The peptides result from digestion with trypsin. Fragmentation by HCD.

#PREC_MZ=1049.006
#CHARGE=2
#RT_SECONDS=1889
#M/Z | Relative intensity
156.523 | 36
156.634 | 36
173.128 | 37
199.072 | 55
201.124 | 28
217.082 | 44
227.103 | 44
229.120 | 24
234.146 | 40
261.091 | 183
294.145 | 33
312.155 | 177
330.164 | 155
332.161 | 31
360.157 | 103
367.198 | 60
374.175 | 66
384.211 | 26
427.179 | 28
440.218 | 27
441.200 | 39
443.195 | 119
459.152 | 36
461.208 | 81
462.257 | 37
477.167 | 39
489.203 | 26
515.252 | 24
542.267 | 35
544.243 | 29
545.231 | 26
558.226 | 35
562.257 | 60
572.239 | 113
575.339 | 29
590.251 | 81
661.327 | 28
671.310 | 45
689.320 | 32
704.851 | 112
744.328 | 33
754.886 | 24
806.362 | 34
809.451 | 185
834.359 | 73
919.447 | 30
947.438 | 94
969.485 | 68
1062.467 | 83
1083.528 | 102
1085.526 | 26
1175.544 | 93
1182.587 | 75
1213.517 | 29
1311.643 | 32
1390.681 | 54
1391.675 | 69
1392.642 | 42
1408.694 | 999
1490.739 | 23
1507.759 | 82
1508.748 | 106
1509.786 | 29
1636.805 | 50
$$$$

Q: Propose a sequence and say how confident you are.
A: ESIMEVPEVNC[+57.0215]PHIDISK
Certainty: 99%
Also possible: none

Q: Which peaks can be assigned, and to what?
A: SI-CO internal = 173.128, b2-H2O = 199.072, SI internal = 201.124, b2 = 217.082, PE internal = 227.103, EV internal = 229.120, y2 = 234.146, ME internal = 261.091, b3-H2O = 312.155, b3 = 330.164, MEV internal = 360.157, IME internal = 374.175, PEVN internal = 440.218, b4-H2O = 443.195, b4 = 461.208, y4 = 462.257, y9 2+ = 542.267, a5 = 562.257, b5-H2O = 572.239, y5 = 575.339, b5 = 590.251, a6 = 661.327, b6-H2O = 671.310, b6 = 689.320, y12 2+ = 704.851, y7 = 809.451, y8 = 969.485, y9 = 1083.528, y10 = 1182.587, y11 = 1311.643, y12-H2O = 1390.681, y12-NH3 = 1391.675, y12 = 1408.694, y13-NH3 = 1490.739, y13 = 1507.759, y14 = 1636.805